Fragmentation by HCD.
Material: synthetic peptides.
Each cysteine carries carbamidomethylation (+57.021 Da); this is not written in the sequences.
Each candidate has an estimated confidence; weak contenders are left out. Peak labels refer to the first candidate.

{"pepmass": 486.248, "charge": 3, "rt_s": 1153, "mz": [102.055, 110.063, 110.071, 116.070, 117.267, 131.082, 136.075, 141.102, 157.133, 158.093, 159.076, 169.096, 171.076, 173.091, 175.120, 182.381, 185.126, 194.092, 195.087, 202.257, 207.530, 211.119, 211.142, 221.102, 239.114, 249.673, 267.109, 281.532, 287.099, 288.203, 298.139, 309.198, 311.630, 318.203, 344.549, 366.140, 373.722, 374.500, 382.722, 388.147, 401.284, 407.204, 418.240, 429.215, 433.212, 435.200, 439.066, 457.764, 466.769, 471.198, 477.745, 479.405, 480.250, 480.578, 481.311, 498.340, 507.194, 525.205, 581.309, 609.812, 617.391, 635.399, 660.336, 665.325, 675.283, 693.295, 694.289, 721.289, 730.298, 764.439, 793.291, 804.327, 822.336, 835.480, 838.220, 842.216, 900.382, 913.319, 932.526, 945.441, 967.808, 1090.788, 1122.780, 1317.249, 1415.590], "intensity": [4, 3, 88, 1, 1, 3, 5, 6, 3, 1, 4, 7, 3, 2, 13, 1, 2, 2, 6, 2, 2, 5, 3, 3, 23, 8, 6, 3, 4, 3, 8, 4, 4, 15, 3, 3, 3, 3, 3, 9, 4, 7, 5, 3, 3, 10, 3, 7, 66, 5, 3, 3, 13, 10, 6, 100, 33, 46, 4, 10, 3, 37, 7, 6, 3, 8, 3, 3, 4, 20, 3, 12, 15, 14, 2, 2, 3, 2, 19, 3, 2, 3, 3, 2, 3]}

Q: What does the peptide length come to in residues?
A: Residue count: 14.

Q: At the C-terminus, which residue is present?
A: Arginine [R].

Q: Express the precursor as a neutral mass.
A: Computed: 1455.722 Da. Method: (m/z − 1.00728) × 3.

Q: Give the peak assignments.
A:
498.340: y4
110.071: imm(H)
466.769: y8 2+
525.205: b6
635.399: y5
507.194: b6-H2O
239.114: b2
764.439: y6
932.526: y8
822.336: b9
318.203: y5 2+
835.480: y7
480.250: p-H2O 3+
175.120: y1
804.327: b9-H2O
609.812: y12 2+
435.200: internal-PAEH
480.578: p-NH3 3+
298.139: internal-PAE
249.673: y4 2+
693.295: b8
457.764: y8-H2O 2+
169.096: internal-PA
660.336: y13 2+
267.109: internal-EH
481.311: y4-NH3
141.102: internal-PA-CO
418.240: y7 2+
211.119: a2
471.198: b10-H2O 2+
401.284: y3
287.099: internal-GGGD
311.630: b7 2+
102.055: imm(E)
159.076: internal-TG
581.309: y11 2+
675.283: b8-H2O
373.722: y6-H2O 2+
382.722: y6 2+
221.102: b2-H2O
288.203: y2
131.082: internal-TG-CO
211.142: internal-PL
158.093: y1-NH3

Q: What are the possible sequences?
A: HTGGGDPAEHPLLR 99%

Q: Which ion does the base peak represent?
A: m/z 498.340 represents y4, namely the last 4 residues (PLLR), charge 1+.

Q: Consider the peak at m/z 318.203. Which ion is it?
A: m/z 318.203 = y5 2+; the last 5 residues (HPLLR), charge 2+.

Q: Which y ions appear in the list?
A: y1, y2, y3, y4, y5, y6, y7, y8, y11, y12 and y13.

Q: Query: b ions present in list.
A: b2, b6, b7, b8 and b9.